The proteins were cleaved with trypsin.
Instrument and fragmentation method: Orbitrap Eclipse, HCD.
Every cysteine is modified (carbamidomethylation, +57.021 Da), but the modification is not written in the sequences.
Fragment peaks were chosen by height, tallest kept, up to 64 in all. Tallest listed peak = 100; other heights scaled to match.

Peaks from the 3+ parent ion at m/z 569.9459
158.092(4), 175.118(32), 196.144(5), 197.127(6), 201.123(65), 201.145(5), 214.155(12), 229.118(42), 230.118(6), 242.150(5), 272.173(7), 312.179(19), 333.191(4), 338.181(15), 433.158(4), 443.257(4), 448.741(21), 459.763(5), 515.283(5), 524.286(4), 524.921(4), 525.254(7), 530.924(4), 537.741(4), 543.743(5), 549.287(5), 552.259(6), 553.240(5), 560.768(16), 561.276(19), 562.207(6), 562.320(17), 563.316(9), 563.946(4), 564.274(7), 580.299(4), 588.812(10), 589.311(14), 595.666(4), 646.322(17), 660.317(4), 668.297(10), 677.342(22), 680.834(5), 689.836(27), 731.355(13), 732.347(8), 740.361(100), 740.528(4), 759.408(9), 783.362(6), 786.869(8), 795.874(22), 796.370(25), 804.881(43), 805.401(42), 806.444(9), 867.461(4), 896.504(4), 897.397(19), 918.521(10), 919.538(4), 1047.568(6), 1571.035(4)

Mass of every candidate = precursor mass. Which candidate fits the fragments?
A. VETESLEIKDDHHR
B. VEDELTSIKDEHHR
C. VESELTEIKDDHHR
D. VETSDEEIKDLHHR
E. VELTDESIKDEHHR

VETSDEEIKDLHHR, listed as D.

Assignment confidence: 99%
Peak labels: 175.118 [y1] | 312.179 [y2] | 562.320 [y4] | 677.342 [y5] | 918.521 [y7] | 459.763 [y7++] | 1047.568 [y8] | 524.286 [y8++] | 588.812 [y9++] | 646.322 [y10++] | 689.836 [y11++] | 740.361 [y12++] | 804.881 [y13++] | 229.118 [b2] | 158.092 [y1-NH3] | 660.317 [y5-NH3] | 515.283 [y8-H2O++] | 580.299 [y9-NH3++] | 680.834 [y11-H2O++] | 731.355 [y12-H2O++] | 795.874 [y13-H2O++] | 796.370 [y13-NH3++] | 201.123 [a2] | 563.946 [parent-H2O+++] | 564.274 [parent-NH3+++] | 433.158 [int(ETSD)] | 589.311 [y9++ iso1]